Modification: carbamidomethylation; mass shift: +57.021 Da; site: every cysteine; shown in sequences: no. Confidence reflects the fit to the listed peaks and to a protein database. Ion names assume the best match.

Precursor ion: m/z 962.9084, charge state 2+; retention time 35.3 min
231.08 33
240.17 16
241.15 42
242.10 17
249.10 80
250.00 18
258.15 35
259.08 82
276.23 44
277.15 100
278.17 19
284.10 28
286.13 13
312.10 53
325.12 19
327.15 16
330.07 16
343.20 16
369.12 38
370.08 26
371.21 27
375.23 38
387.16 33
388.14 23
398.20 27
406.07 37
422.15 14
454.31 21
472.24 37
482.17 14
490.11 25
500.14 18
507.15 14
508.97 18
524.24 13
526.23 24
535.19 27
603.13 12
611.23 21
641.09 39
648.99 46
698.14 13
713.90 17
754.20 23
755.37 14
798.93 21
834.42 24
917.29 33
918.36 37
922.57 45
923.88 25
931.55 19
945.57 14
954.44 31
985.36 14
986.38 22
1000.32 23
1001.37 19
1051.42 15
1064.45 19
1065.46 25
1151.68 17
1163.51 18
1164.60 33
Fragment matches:
a2+ 249.10
b2-H2O+ 259.08
b2+ 277.15
y2+ 284.10
y3+ 398.20
b3+ 406.07
a4+ 507.15
y4+ 526.23
b4+ 535.19
y5+ 641.09
b5+ 698.14
y6+ 754.20
y6+ iso1 755.37
y7+ 917.29
y8+ 1064.45
Candidates, best first:
* FEEEYYM(+15.99)YLDQNHK: 99%
Modifications: oxidation on M7 | Formula: C87H117N19O29S | Calculated monoisotopic mass: 1923.7985 Da | Error: +1.9 ppm | Explained intensity: 32% | Backbone bonds with an ion: 11 of 13 | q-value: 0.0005 | Precursor neutral mass: 1923.802 Da

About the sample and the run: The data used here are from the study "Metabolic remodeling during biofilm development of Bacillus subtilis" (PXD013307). Organism(s): Bacillus subtilis subsp. subtilis NCIB 3610 = ATCC 6051 = DSM 10. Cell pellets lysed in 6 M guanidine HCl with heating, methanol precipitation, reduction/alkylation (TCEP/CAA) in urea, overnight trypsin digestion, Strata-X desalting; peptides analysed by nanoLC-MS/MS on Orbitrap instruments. Sample details: strain: NCIB 3610; material: pellicle biofilm cells; time: 32 h. Protease used: trypsin. Fragmentation: HCD. The fragment scans are low resolution (about ±0.5 m/z).